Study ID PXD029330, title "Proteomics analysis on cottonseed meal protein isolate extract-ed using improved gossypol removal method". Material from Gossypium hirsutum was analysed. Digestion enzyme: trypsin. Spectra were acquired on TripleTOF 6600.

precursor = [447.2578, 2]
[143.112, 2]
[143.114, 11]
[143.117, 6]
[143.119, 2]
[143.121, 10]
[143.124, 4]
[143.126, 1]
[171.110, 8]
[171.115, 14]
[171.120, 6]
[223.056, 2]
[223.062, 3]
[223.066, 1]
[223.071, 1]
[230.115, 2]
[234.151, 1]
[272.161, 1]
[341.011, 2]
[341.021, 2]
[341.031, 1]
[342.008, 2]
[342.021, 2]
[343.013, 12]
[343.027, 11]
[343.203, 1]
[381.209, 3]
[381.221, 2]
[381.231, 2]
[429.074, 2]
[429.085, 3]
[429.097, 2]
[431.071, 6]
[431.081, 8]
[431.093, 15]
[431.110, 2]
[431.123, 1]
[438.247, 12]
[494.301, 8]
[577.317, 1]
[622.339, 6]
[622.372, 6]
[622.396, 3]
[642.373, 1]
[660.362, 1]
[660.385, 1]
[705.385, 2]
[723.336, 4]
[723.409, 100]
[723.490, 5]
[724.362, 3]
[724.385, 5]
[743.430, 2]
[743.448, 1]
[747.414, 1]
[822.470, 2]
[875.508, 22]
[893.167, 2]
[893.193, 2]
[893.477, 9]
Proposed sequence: AVTQIFSK 99%
PTMs: none
Error: -0.9 ppm
Share of listed intensity explained: 43%
Cleavages seen: 7 of 7
Neutral mass: 892.501 Da
Order not shown by the fragments: none
Ion assignments:
m/z 381.21: y3
m/z 494.30: y4
m/z 723.41: y6
m/z 822.47: y7
m/z 171.12: b2
m/z 272.16: b3
m/z 660.36: b6
m/z 747.41: b7
m/z 705.39: y6-H2O
m/z 642.37: b6-H2O
m/z 143.12: a2
m/z 438.25: parent-H2O^2
m/z 230.12: internal-TQ